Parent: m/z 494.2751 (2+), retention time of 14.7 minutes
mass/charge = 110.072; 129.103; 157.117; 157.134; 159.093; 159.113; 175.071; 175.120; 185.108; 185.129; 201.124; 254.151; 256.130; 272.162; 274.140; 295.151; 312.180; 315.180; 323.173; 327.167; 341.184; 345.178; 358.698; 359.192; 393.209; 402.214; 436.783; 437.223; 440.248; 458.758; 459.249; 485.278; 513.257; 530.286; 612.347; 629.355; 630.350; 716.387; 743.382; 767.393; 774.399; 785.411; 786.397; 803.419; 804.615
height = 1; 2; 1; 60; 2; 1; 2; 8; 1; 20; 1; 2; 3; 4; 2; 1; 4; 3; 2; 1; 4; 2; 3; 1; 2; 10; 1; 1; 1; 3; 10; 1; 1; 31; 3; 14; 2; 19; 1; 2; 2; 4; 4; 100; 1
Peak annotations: [(175.120, "y1"), (312.180, "y2"), (459.249, "y3"), (530.286, "y4"), (629.355, "y5"), (315.180, "y5++"), (716.387, "y6"), (358.698, "y6++"), (803.419, "y7"), (402.214, "y7++"), (458.758, "y8++"), (185.129, "b2"), (272.162, "b3"), (359.192, "b4"), (295.151, "y2-NH3"), (513.257, "y4-NH3"), (785.411, "y7-H2O"), (786.397, "y7-NH3"), (393.209, "y7-H2O++"), (254.151, "b3-H2O"), (341.184, "b4-H2O"), (440.248, "b5-H2O"), (157.134, "a2"), (175.071, "int SS"), (201.124, "int IS"), (256.130, "int SSV-H2O"), (274.140, "int SSV"), (345.178, "int SSVA"), (110.072, "H immonium")]
Proposed sequence: AISSVAFHR, probability 0.99
Mods: none
Mass error: +6.0 ppm
Matched intensity: 92%
Bonds covered: 8 of 8
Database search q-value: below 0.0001
Protein match: Phosphoenolpyruvate synthase (DVU_1833, Q72B07)
Protein positions: 68-76
Taxon: Nitratidesulfovibrio vulgaris
Observed mass: 986.536 Da
Order not shown by the fragments: none

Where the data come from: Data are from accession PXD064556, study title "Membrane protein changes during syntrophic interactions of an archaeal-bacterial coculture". Organisms in this study: Nitratidesulfovibrio vulgaris str. Hildenborough and Methanococcus maripaludis S2. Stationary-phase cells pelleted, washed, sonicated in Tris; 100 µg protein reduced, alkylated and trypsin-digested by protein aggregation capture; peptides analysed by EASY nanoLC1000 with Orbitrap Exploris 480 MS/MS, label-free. Sample conditions: material: whole cells; medium: CCMA medium, anaerobic, 37 °C; time: stationary phase. Enzyme used for proteolysis: trypsin. Setup: Orbitrap Exploris 480, HCD.